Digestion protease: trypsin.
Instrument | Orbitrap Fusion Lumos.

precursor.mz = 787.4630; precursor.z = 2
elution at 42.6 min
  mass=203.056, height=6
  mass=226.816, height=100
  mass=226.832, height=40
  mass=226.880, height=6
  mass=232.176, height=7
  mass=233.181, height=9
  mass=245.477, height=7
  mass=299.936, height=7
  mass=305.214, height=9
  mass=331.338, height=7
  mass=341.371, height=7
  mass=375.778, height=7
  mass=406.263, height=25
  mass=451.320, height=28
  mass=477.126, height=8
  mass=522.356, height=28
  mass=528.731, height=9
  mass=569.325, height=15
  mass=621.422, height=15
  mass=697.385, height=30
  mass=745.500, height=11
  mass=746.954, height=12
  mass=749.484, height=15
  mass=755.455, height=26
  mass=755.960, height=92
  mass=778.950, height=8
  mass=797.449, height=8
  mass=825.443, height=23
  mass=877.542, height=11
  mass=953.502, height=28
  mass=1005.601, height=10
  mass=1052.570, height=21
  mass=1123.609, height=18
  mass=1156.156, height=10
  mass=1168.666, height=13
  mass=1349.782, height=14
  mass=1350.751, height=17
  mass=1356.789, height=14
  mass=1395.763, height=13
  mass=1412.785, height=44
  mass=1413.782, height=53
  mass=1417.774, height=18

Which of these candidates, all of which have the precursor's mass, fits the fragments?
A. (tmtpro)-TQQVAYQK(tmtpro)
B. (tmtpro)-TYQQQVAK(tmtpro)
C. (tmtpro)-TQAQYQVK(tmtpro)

B
Matching the b and y ions to the spectrum gives 4 for A, 14 for B and 4 for C.

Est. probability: 99%
Peak labels:
- cleaved tag, 305.214
- b1, 406.263
- y1, 451.320
- y2, 522.356
- b2, 569.325
- y3, 621.422
- b3, 697.385
- y4, 749.484
- parent-NH3++, 778.950
- a4, 797.449
- b4, 825.443
- y5, 877.542
- b5, 953.502
- y6, 1005.601
- b6, 1052.570
- b7, 1123.609
- y7, 1168.666